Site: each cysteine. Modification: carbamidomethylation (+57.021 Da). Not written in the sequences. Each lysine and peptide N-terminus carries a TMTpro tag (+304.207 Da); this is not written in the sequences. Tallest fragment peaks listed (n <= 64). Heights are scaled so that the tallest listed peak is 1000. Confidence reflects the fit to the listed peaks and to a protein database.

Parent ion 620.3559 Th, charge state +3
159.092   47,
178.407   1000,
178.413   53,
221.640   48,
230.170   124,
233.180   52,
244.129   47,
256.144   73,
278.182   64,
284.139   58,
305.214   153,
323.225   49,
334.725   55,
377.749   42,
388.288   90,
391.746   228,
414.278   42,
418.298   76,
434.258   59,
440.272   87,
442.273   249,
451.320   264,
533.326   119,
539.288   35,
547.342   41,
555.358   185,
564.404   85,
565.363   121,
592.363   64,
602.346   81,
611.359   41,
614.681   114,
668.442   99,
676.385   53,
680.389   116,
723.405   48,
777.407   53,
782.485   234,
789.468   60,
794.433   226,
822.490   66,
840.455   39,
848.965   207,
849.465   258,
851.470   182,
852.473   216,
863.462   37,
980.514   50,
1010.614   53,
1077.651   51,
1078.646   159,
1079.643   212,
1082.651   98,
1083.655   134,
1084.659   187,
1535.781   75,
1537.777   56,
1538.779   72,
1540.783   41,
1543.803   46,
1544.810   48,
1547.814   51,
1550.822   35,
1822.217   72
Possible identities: {"HLLNPWNDNK": "good"}
Modifications: only the fixed ones; Precursor mass error: +6.0 ppm; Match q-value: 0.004; Organism: Homo sapiens; Measured neutral mass: 1858.046 Da; Peptide ends: one end was not made by the enzyme; Stretches of unproven order: none
Labelled peaks: Imm-W = 159.092, b(1)++ = 221.640, b(2)++ = 278.182, cleaved tag = 305.214, b(3)++ = 334.725, b(4)++ = 391.746, a(1) = 414.278, b(5)++ = 440.272, b(1) = 442.273, y(1) = 451.320, y(6)++ = 539.288, b(2) = 555.358, y(2) = 565.363, p-NH3+++ = 614.681, b(3) = 668.442, y(3) = 680.389, y(4)-NH3 = 777.407, b(4) = 782.485, y(4) = 794.433, y(5) = 980.514

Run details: The sample was prepared from Homo sapiens. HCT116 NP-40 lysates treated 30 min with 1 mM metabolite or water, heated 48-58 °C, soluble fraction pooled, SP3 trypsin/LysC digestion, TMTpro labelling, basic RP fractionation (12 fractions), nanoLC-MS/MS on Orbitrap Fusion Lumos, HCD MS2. The proteins underwent trypsin digestion. The peptide ions were fragmented by HCD; the mass spectrometer was Orbitrap Fusion Lumos.